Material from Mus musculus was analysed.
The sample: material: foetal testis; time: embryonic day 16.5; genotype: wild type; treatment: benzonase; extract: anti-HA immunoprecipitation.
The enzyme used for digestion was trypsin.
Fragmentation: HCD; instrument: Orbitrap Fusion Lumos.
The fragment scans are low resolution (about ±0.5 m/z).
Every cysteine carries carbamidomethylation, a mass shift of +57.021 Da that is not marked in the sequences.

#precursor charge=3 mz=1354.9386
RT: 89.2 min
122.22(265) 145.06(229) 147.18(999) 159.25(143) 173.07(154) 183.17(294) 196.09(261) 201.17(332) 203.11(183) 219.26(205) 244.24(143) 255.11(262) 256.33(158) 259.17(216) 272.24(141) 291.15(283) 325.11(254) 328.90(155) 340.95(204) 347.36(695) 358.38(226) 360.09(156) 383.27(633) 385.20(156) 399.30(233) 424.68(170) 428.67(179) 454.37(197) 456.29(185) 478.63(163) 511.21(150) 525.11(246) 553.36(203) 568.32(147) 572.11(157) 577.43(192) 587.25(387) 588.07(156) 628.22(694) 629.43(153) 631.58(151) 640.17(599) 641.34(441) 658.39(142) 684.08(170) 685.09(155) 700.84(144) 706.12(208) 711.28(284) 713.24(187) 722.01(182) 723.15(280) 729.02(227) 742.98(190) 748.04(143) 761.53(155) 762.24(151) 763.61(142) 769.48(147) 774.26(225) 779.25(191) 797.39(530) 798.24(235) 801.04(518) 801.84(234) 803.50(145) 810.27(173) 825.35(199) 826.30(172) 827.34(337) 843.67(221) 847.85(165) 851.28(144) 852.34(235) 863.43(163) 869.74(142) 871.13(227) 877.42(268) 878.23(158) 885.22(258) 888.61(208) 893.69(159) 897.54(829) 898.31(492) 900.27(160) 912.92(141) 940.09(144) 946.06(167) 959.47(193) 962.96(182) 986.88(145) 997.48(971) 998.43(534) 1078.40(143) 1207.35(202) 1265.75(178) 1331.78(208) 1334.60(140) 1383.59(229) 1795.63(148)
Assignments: y2 272.24, y5 628.22, y8 900.27, y17(2+) 897.54, b6 640.17, b7 711.28, b14(2+) 748.04, b17(2+) 912.92, b20(2+) 1078.40, y2-17 255.11, y9 or y19(2+) 997.48
Suggested sequence: ADPQDLADPQDRGDSQDM[Oxidation]PSLPGTSDEPIPSGQPVCPR via the M+1 peak (prob. 0.40); other (prob. 0.60)